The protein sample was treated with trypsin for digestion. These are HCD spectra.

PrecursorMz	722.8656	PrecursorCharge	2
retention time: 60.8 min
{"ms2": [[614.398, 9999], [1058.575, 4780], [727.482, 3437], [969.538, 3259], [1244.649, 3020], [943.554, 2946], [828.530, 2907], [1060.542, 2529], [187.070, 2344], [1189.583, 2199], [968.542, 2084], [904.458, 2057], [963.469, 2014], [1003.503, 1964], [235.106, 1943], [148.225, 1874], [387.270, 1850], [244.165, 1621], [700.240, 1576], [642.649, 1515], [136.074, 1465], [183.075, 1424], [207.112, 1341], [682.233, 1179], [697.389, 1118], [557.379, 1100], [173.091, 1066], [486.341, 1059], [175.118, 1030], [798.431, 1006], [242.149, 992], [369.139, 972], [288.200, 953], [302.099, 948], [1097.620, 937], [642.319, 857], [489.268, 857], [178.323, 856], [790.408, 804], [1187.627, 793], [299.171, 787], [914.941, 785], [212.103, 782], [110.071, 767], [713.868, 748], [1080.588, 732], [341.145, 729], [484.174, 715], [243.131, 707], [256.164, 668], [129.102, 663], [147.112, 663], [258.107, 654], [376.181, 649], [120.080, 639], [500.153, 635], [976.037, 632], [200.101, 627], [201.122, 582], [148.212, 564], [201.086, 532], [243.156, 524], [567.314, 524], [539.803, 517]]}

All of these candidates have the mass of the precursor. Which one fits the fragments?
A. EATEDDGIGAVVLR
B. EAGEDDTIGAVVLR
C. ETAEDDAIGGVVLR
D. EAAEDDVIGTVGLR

Result: B, EAGEDDTIGAVVLR.

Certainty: 0.99
Assignments:
173.09 a2
175.12 y1
183.08 b2-H2O
187.07 internal-GE
201.09 b2
242.15 internal-IGA
258.11 b3
288.20 y2
302.10 internal-GED
369.14 b4-H2O
387.27 y3
484.17 b5-H2O
486.34 y4
557.38 y5
614.40 y6
700.24 b7-H2O
713.87 prec-H2O(2+)
727.48 y7
828.53 y8
943.55 y9
1058.58 y10
1187.63 y11
1244.65 y12